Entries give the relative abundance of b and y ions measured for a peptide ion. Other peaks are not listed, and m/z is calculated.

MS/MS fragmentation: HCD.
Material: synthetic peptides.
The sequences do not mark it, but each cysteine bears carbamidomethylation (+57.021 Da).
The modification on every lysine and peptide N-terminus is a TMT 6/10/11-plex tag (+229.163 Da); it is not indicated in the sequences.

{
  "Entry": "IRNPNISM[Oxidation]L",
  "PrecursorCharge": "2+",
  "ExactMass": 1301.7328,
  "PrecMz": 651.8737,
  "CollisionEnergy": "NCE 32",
  "MZ": [132.102, 279.137, 343.254, 355.729, 366.169, 412.751, 469.293, 479.253, 499.355, 512.809, 586.326, 613.398, 690.349, 710.451, 824.494, 937.578, 960.493, 1024.610],
  "h": [5, 28, 11, 2, 31, 43, 49, 2, 6, 100, 69, 29, 11, 2, 13, 19, 4, 14],
  "ion": ["y1+", "y2+", "b1+", "b4++", "y3+", "b5++", "b6++", "y4+", "b2+", "b7++", "b8++", "b3+", "y6+", "b4+", "b5+", "b6+", "y8+", "b7+"]
}

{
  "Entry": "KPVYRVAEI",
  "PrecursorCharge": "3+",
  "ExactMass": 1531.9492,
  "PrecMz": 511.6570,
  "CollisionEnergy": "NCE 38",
  "MZ": [132.102, 261.145, 294.218, 332.182, 342.744, 392.278, 473.810, 551.860, 587.351, 587.428, 601.395, 636.913, 701.435, 750.414, 849.483, 946.536],
  "h": [14, 2, 100, 1, 2, 36, 19, 3, 2, 10, 2, 1, 5, 9, 5, 73],
  "ion": ["y1+", "y2+", "b1++", "y3+", "b2++", "b3++", "b4++", "b5++", "y5+", "b1+", "b6++", "b7++", "b8++", "y6+", "y7+", "y8+"]
}

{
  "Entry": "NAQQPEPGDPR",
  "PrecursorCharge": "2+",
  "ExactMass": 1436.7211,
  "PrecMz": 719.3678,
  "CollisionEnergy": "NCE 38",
  "MZ": [175.119, 272.172, 344.213, 415.250, 541.273, 543.309, 671.367, 767.368, 897.463, 1166.564],
  "h": [8, 100, 4, 4, 2, 9, 19, 1, 7, 18],
  "ion": ["y1+", "y2+", "b1+", "b2+", "y5+", "b3+", "b4+", "y7+", "b6+", "b9+"]
}

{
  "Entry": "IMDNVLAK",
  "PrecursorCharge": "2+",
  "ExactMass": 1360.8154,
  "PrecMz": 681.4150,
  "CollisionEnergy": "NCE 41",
  "MZ": [343.254, 376.276, 447.313, 474.295, 560.397, 589.322, 659.465, 703.365, 773.508, 802.433, 888.535, 915.517, 986.554, 1019.576],
  "h": [64, 87, 59, 23, 41, 100, 12, 85, 21, 48, 12, 25, 10, 15],
  "ion": ["b1+", "y1+", "y2+", "b2+", "y3+", "b3+", "y4+", "b4+", "y5+", "b5+", "y6+", "b6+", "b7+", "y7+"]
}

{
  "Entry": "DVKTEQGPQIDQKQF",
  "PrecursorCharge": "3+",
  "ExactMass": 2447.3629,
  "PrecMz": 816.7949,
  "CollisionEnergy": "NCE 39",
  "MZ": [166.086, 294.145, 345.197, 401.265, 444.266, 451.789, 516.310, 580.340, 608.851, 651.403, 657.377, 721.406, 777.948, 779.461, 801.523, 835.462, 894.488, 899.491, 902.571, 1007.572, 1031.614, 1052.594, 1159.672, 1216.694, 1232.684, 1289.705, 1441.805],
  "h": [6, 2, 100, 14, 28, 15, 56, 48, 42, 28, 15, 29, 5, 41, 15, 18, 31, 4, 6, 12, 12, 2, 10, 5, 5, 8, 4],
  "ion": ["y1+", "y2+", "b1+", "b3++", "b2+", "b4++", "b5++", "b6++", "b7++", "y3+", "b8++", "b9++", "b10++", "y4+", "b3+", "b11++", "y5+", "b12++", "b4+", "y6+", "b5+", "y14++", "b6+", "b7+", "y8+", "y9+", "b9+"]
}

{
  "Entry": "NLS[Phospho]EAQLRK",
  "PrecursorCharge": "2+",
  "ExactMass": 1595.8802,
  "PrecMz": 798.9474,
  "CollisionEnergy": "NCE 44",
  "MZ": [344.213, 376.276, 422.782, 457.297, 487.303, 844.557, 973.599],
  "h": [100, 88, 10, 19, 22, 25, 10],
  "ion": ["b1+", "y1+", "y5++", "b2+", "y6++", "y5+", "y6+"]
}

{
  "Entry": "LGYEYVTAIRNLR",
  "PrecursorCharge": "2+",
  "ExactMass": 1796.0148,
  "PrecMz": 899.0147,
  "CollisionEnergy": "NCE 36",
  "MZ": [175.119, 288.203, 343.254, 400.276, 402.246, 558.347, 563.339, 692.382, 698.395, 755.417, 811.959, 843.516, 855.445, 954.513, 1055.561, 1105.648, 1239.682, 1454.775],
  "h": [22, 4, 100, 16, 7, 2, 8, 22, 8, 5, 5, 5, 13, 8, 4, 3, 3, 3],
  "ion": ["y1+", "y2+", "b1+", "b2+", "y3+", "y4+", "b3+", "b4+", "b10++", "b11++", "b12++", "y7+", "b5+", "b6+", "b7+", "y9+", "b9+", "y12+"]
}